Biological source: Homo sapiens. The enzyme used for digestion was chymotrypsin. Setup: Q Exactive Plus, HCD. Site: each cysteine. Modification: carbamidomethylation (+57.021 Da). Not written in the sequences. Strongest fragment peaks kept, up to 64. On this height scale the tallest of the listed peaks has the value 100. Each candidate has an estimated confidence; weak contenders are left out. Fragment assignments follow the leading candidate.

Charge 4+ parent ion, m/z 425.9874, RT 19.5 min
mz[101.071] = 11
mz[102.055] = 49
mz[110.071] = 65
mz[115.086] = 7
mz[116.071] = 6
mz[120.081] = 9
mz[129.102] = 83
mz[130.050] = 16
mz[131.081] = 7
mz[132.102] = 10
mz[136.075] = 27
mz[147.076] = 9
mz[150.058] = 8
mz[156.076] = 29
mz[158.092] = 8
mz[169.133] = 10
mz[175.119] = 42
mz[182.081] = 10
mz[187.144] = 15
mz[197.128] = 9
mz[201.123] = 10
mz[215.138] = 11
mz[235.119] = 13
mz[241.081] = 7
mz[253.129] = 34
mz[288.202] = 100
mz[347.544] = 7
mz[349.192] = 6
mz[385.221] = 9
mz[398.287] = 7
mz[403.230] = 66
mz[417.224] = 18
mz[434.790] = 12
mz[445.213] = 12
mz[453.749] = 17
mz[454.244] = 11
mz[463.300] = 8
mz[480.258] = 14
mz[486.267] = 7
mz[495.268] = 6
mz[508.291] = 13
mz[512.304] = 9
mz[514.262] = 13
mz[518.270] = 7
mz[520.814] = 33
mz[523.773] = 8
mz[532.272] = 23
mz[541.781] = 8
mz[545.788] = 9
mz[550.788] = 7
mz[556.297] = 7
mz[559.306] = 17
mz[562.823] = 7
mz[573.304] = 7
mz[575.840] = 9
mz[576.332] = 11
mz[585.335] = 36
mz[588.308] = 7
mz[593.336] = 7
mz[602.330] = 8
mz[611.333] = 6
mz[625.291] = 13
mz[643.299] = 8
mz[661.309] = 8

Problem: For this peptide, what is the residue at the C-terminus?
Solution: It is arginine (R).

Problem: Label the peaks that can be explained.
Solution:
175.119 → y1
288.202 → y2
403.230 → y3
532.272 → y4
661.309 → y5
398.287 → b3
434.790 → b7²⁺
463.300 → b8²⁺
520.814 → b9²⁺
347.544 → b9³⁺
585.335 → b10²⁺
158.092 → y1-NH3
385.221 → y3-H2O
514.262 → y4-H2O
643.299 → y5-H2O
512.304 → b9-NH3²⁺
576.332 → b10-H2O²⁺
101.071 → imm(Q)
102.055 → imm(E)

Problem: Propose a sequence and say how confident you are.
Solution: RIKKTIQGDEEDLR (99%)

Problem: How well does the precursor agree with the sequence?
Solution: The calculated value is m/z 425.9877, and the resulting error is -0.7 ppm.

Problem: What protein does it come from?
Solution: Alpha-soluble NSF attachment protein (NAPA, P54920), residues 282 to 295.

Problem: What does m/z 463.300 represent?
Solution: At m/z 463.300 the ion is b8²⁺, which denotes the first 8 residues (RIKKTIQG), charge 2+.

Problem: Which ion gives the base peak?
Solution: What appears at m/z 288.202 is y2, namely the last 2 residues (LR), charge 1+.